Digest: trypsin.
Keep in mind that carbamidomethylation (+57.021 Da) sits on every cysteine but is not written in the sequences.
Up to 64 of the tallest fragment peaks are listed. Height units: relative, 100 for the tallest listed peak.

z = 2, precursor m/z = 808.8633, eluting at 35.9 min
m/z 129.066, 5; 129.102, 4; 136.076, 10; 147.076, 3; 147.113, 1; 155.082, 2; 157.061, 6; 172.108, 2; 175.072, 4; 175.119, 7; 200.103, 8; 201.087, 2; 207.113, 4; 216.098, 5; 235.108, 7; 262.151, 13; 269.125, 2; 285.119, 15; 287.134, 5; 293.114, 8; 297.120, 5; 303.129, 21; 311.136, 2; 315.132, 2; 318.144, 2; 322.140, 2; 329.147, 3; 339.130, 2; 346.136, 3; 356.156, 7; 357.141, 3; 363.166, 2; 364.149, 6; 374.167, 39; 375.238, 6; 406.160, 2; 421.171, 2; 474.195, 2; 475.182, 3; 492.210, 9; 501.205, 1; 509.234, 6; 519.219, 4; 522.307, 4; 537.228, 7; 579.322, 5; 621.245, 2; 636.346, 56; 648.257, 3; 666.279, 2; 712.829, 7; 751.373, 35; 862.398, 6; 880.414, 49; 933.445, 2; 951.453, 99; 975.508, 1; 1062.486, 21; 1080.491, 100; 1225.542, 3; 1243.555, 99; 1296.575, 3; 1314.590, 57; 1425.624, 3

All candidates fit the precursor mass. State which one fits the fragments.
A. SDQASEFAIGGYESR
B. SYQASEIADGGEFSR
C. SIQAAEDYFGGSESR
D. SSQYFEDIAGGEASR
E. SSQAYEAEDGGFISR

Candidate E.

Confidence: 99%
Annotation: 1080.49 y10; 951.45 y9; 1243.56 y11; 1314.59 y12; 636.35 y6; 880.41 y8; 374.17 b4; 751.37 y7; 303.13 b3; 1062.49 y10-18; 285.12 b3-18; 262.15 y2; 136.08 imm Y; 492.21 QAYE internal; 200.10 QA internal; 293.11 YE internal; 537.23 b5; 712.83 y13-18^2; 356.16 b4-18; 175.12 y1; 235.11 AY internal; 375.24 y3; 157.06 b2-18; 364.15 AYE internal; 509.23 a5; 862.40 y8-18; 579.32 y5; 216.10 SQ internal; 287.13 SQA internal; 175.07 b2; 519.22 b5-18; 522.31 y4; 207.11 AY-28 internal; 1225.54 y11-18; 357.14 b4-17; 1296.58 y12-18; 1425.62 y13-17; 648.26 b6-18; 147.08 a2; 172.11 QA-28 internal; 933.45 y9-18; 666.28 b6; 363.17 QAY internal; 269.13 SQA-18 internal; 201.09 EA internal